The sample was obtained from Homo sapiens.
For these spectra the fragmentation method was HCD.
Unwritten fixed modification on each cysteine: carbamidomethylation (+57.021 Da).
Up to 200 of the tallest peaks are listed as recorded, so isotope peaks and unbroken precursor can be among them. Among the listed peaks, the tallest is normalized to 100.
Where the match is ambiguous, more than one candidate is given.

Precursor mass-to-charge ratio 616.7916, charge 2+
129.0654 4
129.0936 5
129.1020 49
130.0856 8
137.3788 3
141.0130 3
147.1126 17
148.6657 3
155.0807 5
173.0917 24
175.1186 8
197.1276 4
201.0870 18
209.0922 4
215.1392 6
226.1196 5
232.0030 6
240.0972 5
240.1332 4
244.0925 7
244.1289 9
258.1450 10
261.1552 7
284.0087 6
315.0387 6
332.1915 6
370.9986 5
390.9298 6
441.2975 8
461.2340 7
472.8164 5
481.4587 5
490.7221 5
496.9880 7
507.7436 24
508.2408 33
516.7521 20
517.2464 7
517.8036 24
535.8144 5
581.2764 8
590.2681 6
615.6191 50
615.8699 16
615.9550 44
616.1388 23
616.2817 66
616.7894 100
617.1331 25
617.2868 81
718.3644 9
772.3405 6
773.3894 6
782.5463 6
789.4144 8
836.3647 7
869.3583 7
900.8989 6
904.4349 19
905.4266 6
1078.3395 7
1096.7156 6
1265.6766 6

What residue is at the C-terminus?
Lysine (K)

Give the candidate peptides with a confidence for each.
AEQDAKEEANK
Match confidence: very strong, 99%
Not ruled out: none

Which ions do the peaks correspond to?
prec++ 616.7894, prec++ 13C 617.2868, y1-H2O 129.1020, y9-NH3++ 508.2408, y9-H2O++ 507.7436, a2 173.0917, y9++ 516.7521, y8 904.4349, b2 201.0870, y1 147.1126, int. KE 258.1450, y6 718.3644, y2-NH3 244.1289, y7 789.4144, y10++ 581.2764, y1-NH3 130.0856, y4 461.2340, y2 261.1552, int. QD 244.0925, y5 590.2681, y3 332.1915, b7 772.3405, int. KE-H2O 240.1332